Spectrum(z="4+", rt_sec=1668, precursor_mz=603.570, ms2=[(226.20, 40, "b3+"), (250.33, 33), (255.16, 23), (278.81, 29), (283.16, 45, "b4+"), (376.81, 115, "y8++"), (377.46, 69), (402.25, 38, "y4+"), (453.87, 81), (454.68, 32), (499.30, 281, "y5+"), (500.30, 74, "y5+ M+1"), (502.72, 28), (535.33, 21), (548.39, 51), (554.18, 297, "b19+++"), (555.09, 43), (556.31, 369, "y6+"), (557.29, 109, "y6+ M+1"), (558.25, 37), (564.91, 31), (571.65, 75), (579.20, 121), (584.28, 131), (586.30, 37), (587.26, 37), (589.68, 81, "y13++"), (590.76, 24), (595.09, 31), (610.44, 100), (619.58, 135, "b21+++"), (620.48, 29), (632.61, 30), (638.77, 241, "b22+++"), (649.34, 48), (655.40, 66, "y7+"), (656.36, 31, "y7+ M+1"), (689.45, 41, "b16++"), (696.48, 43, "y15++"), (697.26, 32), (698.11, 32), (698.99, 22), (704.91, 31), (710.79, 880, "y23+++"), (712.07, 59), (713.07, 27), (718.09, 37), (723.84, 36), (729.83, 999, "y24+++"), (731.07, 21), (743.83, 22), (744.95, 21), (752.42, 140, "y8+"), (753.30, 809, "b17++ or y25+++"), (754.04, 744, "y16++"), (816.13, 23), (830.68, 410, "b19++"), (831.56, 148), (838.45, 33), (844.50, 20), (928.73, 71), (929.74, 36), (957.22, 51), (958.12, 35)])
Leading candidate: GPAGPSGPVGKDGRSGQPGPVGPAGVR
How sure: high
PTMs: none | Formula: C102H167N35O33 | Theoretical neutral mass: 2410.2466 Da | Cleavages seen: 11 of 26 | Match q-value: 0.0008 | Taxon: Mus musculus | Order taken from the database: G1-A3, P5-K11, G13-R14, S15-G16, Q17-G19, A24-R27

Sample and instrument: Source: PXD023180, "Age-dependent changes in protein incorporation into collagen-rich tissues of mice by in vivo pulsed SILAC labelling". Material from Mus musculus was analysed. Protease for the digest: trypsin. The technique used to fragment the peptides was CID. MS2 resolution: low (0.5 m/z tolerance).